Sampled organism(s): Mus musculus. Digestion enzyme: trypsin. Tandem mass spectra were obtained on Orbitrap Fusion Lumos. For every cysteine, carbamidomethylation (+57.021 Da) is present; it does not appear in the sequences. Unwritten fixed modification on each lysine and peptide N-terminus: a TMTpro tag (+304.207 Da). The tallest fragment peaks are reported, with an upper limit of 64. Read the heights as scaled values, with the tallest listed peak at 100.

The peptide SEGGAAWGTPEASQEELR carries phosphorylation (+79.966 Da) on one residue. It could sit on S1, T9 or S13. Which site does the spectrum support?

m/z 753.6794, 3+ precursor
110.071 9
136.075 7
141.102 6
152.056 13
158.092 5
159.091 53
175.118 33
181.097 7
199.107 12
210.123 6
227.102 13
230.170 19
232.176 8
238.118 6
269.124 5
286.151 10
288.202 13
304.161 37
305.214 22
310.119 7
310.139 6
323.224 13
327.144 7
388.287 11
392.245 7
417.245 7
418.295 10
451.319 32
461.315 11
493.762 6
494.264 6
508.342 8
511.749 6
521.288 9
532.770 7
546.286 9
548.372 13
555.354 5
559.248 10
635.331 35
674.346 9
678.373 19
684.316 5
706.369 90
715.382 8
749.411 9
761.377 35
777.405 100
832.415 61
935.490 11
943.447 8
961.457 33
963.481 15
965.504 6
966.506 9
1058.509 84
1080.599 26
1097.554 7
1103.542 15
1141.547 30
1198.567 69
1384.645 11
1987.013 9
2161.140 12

With the modification on T9 there is a fit to y(6) at 761.377, y(7) at 832.415 and y(9) at 1058.509; with it on S13 there is not. ion(s): b(4) at 635.331, b(5) at 706.369 and b(6) at 777.405 | fits: T9 | does not fit: S1. So it is T9: SEGGAAWGT[Phospho]PEASQEELR.

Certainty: confident
Annotated peaks: 158.092 y(1)-NH3, 159.091 imm. W, 175.118 y(1), 199.107 internal-PE-CO, 227.102 internal-PE, 288.202 y(2), 305.214 cleaved tag, 392.245 b(1), 417.245 y(3), 521.288 b(2), 546.286 y(4), 635.331 b(4), 674.346 y(5), 678.373 a(5), 706.369 b(5), 749.411 a(6), 761.377 y(6), 777.405 b(6), 832.415 y(7), 935.490 a(7), 943.447 y(8)-H2O, 961.457 y(8), 963.481 b(7), 1058.509 y(9), 1103.542 b(9)-H3PO4, 1141.547 y(10)-H3PO4, 1198.567 y(11)-H3PO4, 1384.645 y(12)-H3PO4